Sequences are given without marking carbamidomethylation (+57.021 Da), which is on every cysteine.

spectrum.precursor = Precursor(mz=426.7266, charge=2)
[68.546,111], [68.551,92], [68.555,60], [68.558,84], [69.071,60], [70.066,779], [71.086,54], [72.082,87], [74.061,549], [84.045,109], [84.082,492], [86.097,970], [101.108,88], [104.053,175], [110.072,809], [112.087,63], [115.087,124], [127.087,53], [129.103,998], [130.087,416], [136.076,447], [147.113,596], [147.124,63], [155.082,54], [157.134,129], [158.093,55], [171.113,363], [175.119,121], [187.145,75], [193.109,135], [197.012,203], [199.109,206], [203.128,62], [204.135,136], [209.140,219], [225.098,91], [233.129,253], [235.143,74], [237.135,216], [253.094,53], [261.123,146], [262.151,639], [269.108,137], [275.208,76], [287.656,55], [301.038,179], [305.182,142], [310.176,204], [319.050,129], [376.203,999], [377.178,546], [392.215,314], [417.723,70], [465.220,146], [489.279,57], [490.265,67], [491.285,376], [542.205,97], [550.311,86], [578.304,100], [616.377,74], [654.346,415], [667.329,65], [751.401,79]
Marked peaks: y1 at 147.11, y2 at 204.14, y3 at 305.18, y4 at 392.22, y5 at 491.29, y6 at 654.35, y7 at 751.40, y7^2 at 376.20, b2 at 199.11, y1-18 at 129.10, y1-17 at 130.09, a1 at 74.06, a2 at 171.11, parent-18^2 at 417.72, int(PY-28) at 233.13, int(PY) at 261.12, immonium P at 70.07, immonium V at 72.08, immonium K-17 at 84.08, immonium K at 101.11, immonium Y at 136.08
Peptide call: TPYVSTGK
Confidence: 0.99
Other contenders: n/a
PTMs: none
Formula: C38H61N9O13
Explained intensity: 53%
Bond coverage: 7 of 7
Source protein: Carbamoyl phosphate synthase small chain (carA, P63729)
Species: Staphylococcus aureus
Order not fixed by the main ion series: none

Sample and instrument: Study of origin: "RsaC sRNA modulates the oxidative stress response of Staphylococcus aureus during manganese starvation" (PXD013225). Sample: Staphylococcus aureus. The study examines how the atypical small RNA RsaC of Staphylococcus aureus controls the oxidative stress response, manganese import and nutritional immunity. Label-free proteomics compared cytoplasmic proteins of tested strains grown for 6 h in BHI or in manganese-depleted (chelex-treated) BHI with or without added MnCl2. Conditions of this sample: material: cytoplasmic proteins; method: label-free nanoLC-MS/MS. For digestion, trypsin was used.